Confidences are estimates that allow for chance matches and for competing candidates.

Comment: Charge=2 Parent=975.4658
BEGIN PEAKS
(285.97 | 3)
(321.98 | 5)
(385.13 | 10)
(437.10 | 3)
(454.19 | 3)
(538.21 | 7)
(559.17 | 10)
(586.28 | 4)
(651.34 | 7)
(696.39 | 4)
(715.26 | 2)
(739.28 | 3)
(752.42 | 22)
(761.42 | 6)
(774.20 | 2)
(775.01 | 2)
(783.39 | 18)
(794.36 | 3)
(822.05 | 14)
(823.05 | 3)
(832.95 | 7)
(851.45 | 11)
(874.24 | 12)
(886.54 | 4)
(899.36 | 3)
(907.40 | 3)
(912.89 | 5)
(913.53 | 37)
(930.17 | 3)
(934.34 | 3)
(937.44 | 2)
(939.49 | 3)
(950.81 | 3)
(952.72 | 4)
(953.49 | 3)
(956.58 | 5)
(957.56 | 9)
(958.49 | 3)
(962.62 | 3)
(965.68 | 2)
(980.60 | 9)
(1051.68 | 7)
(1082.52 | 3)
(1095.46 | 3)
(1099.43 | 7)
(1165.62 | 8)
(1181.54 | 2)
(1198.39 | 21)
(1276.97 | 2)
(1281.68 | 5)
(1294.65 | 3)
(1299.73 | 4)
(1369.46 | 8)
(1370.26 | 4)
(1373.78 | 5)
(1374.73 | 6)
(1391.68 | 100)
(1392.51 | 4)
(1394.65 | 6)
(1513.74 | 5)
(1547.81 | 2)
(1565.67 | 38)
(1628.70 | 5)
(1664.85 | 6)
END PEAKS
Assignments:
- 437.10: y3
- 538.21: y4
- 651.34: y5
- 752.42: y6
- 851.45: y7
- 980.60: y8
- 1051.68: y9
- 1165.62: y10
- 1294.65: y11
- 1391.68: y12
- 696.39: y12++
- 1565.67: y13
- 783.39: y13++
- 1664.85: y14
- 832.95: y14++
- 385.13: b3
- 559.17: b4
- 899.36: b7
- 1099.43: b9
- 1198.39: b10
- 1513.74: b13
- 1628.70: b14
- 962.62: y8-H2O
- 1373.78: y12-H2O
- 1374.73: y12-NH3
- 1547.81: y13-H2O
- 1082.52: b9-NH3
- 1181.54: b10-NH3
- 1281.68: b11-H2O
- 1394.65: b12-H2O
- 1392.51: y12 isotope
Interpretation: [Carbamidomethyl]-IDVC[Propionamide]PENAEVTLTDFR
Est. probability: 65%
Other possibilities: ID[Carbamidomethyl]VC[Propionamide]PENAEVTLTDFR (5%)

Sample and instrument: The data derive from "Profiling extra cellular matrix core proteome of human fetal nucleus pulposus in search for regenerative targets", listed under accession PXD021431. Sample source (organism): Homo sapiens. The sample: material: nucleus pulposus tissue; extract: total protein (RIPA and 2% SDS), SDS-PAGE pre-fractionated. Peptides were generated by digestion with trypsin. Tandem mass spectra were obtained on LTQ Orbitrap Velos by means of CID fragmentation. The fragment scans are low resolution (about ±0.5 m/z).